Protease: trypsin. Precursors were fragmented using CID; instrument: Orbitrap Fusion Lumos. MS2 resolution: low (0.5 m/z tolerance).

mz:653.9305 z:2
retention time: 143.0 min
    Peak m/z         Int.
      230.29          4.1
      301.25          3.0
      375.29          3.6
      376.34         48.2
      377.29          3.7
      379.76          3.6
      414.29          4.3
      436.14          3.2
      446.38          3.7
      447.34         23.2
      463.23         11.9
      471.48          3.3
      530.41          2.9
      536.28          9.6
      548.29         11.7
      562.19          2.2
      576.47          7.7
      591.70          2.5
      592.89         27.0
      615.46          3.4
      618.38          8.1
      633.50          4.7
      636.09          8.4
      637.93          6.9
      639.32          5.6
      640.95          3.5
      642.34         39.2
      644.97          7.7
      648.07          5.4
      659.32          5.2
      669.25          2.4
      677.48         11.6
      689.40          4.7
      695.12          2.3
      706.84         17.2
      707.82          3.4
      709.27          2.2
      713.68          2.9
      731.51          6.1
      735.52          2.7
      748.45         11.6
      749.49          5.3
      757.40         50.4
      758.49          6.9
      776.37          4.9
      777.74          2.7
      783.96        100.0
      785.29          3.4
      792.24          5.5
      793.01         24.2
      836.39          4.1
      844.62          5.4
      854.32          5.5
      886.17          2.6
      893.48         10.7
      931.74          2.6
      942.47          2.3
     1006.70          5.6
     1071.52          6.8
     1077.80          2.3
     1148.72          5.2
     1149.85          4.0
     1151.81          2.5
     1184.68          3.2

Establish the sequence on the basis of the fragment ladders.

The neutral mass of the precursor (m/z 653.9305, 2+) is 1305.846 Da.

Take water plus a proton (19.018) as the start and read the y series from the C-terminus:
y1 376.34: +357.32 = K(+229.16)
y2 463.23: +86.89 = S
y3 576.47: +113.24 = L/I
y 893.48: +317.01 = maybe M + W; order not shown
y 1006.70: +113.22 = L/I
The whole peptide (MH+) lies 300.15 above the last y ion, matching A with the terminal +229.16

b-ion series, N-terminus onward, starting at 1.007 (a proton):
b1 301.25: +300.24 = A with the terminal +229.16
b2 414.29: +113.04 = L/I
b3 471.48: +57.19 = G
b4 618.38: +146.90 = F
b5 731.51: +113.13 = L/I
b6 844.62: +113.11 = L/I
b7 931.74: +87.12 = S
The whole peptide (MH+ - H2O) lies 357.10 above the last b ion, matching K(+229.16)

Result: [TMT6plex]-AIGFLLSK[TMT6plex], 1305.843 Da (calculated). The steps do not tell L from I, so the letters chosen there are not shown by the ladders.

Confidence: almost certain
Peak annotations: y(1) (376.34), y(2) (463.23), y(3) (576.47), y(6) (893.48), y(6)++ (447.34), y(7) (1006.70), b(1) (301.25), b(2) (414.29), b(3) (471.48), b(4) (618.38), b(5) (731.51), b(6) (844.62), b(7) (931.74), y(2)-NH3 (446.38), p-H2O++ (644.97), y(1) 13C (377.29)